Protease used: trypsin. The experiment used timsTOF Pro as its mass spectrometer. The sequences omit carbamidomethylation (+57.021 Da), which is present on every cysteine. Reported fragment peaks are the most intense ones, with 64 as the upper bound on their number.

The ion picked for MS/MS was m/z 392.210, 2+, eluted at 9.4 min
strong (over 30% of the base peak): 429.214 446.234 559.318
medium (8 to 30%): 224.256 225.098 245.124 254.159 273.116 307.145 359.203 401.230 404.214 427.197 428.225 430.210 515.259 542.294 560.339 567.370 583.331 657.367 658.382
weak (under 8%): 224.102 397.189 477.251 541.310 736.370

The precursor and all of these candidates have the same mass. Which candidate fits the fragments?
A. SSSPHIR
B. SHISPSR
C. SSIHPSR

The answer is B. Matched b and y ions stand at 0 for A, 4 for B and 1 for C.

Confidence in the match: probable
What each peak is:
- 225.10: b2
- 245.12: y2-NH3
- 359.20: y3
- 428.23: y4-H2O
- 429.21: y4-NH3
- 446.23: y4
- 541.31: y5-H2O
- 542.29: y5-NH3
- 559.32: y5